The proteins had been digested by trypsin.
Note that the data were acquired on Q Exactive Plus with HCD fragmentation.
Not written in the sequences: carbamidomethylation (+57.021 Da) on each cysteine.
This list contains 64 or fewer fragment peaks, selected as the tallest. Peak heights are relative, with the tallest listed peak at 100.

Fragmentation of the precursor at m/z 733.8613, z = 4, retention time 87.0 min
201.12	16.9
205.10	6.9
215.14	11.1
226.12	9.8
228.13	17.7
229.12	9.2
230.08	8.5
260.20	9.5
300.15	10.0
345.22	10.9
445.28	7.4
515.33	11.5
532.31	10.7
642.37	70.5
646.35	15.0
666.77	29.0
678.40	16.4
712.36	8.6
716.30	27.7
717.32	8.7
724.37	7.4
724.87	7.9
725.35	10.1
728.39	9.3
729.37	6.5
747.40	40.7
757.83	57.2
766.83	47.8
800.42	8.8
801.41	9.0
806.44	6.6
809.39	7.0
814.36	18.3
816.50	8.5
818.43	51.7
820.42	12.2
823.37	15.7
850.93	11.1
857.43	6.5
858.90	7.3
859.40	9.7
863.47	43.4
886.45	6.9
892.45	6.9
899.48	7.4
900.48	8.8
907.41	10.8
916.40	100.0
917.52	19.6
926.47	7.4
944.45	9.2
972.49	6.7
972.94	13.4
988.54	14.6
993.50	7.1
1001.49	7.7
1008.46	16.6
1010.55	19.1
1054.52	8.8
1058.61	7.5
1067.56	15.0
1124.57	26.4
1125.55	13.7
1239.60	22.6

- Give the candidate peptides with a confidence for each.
    TMTSHRSGETEDVTIADLAVATNSGQIK	99%

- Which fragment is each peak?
  int. VT at 201.12, a2 at 205.10, int. TI at 215.14, int. DL at 229.12, y2 at 260.20, int. IAD at 300.15, y4 at 445.28, y5 at 532.31, y6 at 646.35, b12^2 at 666.77, b13^2 at 716.30, y7 at 747.40, b14-H2O^2 at 757.83, b14^2 at 766.83, y8-H2O at 800.42, y8-NH3 at 801.41, b15-H2O^2 at 814.36, y8 at 818.43, b15^2 at 823.37, b16^2 at 858.90, b16^2 iso1 at 859.40, y9-H2O at 899.48, y9-NH3 at 900.48, b17-H2O^2 at 907.41, b17^2 at 916.40, y9 at 917.52, y27^3 at 944.45, b18^2 at 972.94, y10 at 988.54, b19^2 at 1008.46

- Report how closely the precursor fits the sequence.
  Error in ppm: -2.8 (calculated m/z 733.8634).

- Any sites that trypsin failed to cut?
  Uncut after R6; total 1.